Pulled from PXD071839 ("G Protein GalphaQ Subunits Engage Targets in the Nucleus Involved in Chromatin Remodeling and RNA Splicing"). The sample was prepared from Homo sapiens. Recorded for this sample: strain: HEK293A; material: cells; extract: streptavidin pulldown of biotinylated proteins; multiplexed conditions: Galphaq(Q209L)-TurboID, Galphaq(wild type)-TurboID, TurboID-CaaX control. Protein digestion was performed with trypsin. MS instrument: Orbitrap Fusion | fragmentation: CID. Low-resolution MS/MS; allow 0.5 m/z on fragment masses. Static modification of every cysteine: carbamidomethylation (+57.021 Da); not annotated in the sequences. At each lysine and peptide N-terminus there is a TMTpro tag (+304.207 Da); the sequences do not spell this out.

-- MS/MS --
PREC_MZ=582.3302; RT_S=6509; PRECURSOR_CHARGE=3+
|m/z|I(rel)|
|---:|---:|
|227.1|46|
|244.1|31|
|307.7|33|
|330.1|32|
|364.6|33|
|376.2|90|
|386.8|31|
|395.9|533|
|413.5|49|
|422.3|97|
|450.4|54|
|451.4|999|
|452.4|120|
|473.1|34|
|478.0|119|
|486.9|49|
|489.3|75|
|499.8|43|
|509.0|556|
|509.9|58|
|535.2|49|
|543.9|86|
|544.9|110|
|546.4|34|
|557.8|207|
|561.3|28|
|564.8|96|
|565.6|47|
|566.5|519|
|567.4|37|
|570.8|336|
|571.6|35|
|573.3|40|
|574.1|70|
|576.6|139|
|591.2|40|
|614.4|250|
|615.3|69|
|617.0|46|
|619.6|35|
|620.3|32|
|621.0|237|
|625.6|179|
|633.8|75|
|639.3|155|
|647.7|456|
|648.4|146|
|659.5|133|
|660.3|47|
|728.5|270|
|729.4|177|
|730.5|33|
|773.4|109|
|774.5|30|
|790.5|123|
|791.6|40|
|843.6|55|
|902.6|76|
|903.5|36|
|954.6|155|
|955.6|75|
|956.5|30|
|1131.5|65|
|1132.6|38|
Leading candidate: ALGLNENDYK (confidence 99%)
Modified residues: only the fixed ones; Calculated mass: 1743.9652 Da; Precursor mass error: +2.0 ppm; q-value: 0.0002; From protein: Unconventional myosin-VI (MYO6, Q9UM54); Residues: 741-750; Precursor neutral mass: 1743.969 Da
Marked peaks:
ion	m/z
y2++	307.7
b1	376.2
y4++	422.3
y1	451.4
y1 13C	452.4
y5-H2O++	478.0
y5++	486.9
b2	489.3
b7-H2O++	499.8
b7++	509.0
y6++	543.9
b3	546.4
b8++	566.5
precursor-H2O+++	576.6
y2	614.4
y2 13C	615.3
b9++	647.7
b4	659.5
b4 13C	660.3
y3	729.4
y3 13C	730.5
b5	773.4
b5 13C	774.5
y4	843.6
b6	902.6
b6 13C	903.5
b8	1131.5
b8 13C	1132.6